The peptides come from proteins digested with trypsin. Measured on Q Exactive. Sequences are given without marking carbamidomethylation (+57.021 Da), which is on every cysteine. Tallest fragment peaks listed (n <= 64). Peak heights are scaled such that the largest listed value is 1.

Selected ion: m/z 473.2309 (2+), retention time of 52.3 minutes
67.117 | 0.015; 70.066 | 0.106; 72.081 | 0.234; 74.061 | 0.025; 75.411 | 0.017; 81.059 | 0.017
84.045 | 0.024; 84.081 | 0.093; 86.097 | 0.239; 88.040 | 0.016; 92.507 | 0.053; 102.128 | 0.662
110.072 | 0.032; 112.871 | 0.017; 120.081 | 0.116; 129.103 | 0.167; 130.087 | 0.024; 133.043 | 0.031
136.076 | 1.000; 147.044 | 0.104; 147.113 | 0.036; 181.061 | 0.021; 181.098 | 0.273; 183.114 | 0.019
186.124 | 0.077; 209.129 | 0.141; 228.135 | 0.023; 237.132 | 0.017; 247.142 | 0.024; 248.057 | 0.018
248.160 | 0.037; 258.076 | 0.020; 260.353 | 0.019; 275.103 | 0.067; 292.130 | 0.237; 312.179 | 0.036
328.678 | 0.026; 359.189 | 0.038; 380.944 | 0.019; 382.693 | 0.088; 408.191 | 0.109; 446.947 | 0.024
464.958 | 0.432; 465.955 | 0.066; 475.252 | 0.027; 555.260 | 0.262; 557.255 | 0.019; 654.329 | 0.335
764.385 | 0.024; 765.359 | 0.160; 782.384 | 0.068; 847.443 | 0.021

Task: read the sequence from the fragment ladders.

The precursor is at m/z 473.2309, its charge is 2+, and its neutral mass is 944.447 Da.

y ions, from the C-terminus, starting at water plus a proton (19.018):
y1 147.113: +128.095 = K
y2 248.160: +101.047 = T
y3 408.191: +160.031 = C(+57.02)
y4 555.260: +147.069 = F
y5 654.329: +99.069 = V
y6 782.384: +128.055 = Q
End of the y ladder to MH+: 163.07 = Y

Peptide: YQVFCTK | calculated mass: 944.443 Da.

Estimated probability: 0.99
Annotated peaks: y1+ 147.113; y2+ 248.160; y3+ 408.191; y4+ 555.260; y5+ 654.329; y6+ 782.384; b2+ 292.130; y1-H2O+ 129.103; y1-NH3+ 130.087; y6-NH3+ 765.359; y6-H2O++ 382.693; b2-NH3+ 275.103; int QV 228.135; int VF 247.142; V immonium 72.081; T immonium 74.061; Q-NH3 immonium 84.045; K-NH3 immonium 84.081; F immonium 120.081; C(cam) immonium 133.043; Y immonium 136.076